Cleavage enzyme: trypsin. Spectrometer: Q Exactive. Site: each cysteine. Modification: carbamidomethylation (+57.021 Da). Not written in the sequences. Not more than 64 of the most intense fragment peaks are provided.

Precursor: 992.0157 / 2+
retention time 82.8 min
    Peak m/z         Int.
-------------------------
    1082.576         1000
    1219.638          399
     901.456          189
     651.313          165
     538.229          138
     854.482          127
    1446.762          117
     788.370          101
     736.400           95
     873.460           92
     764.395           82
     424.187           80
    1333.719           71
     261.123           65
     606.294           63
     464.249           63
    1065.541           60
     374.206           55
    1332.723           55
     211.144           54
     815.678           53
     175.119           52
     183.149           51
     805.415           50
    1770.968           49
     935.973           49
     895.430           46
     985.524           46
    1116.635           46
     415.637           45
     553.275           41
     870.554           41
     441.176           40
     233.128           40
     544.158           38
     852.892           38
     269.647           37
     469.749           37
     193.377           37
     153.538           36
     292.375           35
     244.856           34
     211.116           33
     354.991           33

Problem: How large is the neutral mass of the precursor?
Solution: The calculation (m/z − 1.00728) × 2 returns 1982.017 Da.

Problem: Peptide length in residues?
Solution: 16 amino acid residues.

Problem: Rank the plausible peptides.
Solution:
  IPYYNIHPMPVQLNQR, probability 99%

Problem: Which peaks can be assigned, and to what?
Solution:
1082.58	y9
1219.64	y10
901.46	b7
651.31	b5
538.23	internal-PYYN
854.48	y7
1446.76	y12
788.37	internal-PYYNIH
736.40	a6
873.46	a7
764.40	b6
424.19	internal-PYY
1333.72	y11 isotope
261.12	internal-PY
1065.54	y9-NH3
374.21	b3
1332.72	y11
211.14	b2
175.12	y1
183.15	a2
805.42	y13^2+
985.52	y8
441.18	internal-YYN
233.13	internal-PY-CO

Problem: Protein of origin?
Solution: GDH/6PGL endoplasmic bifunctional protein (h6pd, A0A8P4G5N0), residues 646 to 661.

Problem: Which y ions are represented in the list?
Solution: y1, y7, y8, y9, y10, y11, y12 and y13.